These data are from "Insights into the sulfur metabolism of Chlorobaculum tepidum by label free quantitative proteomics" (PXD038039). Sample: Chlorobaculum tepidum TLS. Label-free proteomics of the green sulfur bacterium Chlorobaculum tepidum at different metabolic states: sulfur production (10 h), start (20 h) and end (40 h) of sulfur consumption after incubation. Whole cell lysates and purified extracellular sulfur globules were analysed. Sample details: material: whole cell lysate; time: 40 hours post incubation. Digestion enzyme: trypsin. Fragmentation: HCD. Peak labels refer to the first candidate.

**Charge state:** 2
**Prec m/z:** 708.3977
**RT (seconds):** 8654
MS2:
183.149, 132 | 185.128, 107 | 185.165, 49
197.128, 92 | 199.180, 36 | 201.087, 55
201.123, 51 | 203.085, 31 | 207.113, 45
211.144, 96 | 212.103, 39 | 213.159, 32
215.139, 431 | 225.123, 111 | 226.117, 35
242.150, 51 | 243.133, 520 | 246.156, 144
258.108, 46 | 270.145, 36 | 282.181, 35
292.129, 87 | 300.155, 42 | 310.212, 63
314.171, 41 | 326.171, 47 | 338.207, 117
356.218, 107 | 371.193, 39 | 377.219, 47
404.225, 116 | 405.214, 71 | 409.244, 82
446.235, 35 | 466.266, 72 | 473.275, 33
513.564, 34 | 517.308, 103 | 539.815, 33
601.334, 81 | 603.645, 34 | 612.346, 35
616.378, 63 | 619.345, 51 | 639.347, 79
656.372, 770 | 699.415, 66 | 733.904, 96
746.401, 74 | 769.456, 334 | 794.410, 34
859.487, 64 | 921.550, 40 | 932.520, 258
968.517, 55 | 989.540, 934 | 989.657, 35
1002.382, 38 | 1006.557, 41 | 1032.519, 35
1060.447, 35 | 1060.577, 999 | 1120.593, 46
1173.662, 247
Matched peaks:
183.149  LP-CO internal
185.128  IA internal
201.087  AE internal
211.144  LP internal
215.139  a2
225.123  b2-H2O
242.150  IAG internal
243.133  b2
246.156  y2
282.181  PLA internal
292.129  AGY internal
314.171  LAE internal
338.207  b3-H2O
356.218  b3
405.214  IAGY internal
409.244  b4-H2O
446.235  y4
466.266  b5-H2O
639.347  y6-NH3
656.372  y6
769.456  y7
932.520  y8
989.540  y9
1060.577  y10
1173.662  y11
Suggested sequence: ELIAGYLPLAEAR [99%]
Chemical formula: C65H106N16O19
Calculated monoisotopic mass: 1414.7820 Da
Mass error: -0.8 ppm
Protein match: histidine kinase (CT0195, Q8KFX5)
Location: 304-316
Neutral mass: 1414.781 Da
Order taken from the database: E1-L2, P8-L9, A10-E11, A12-R13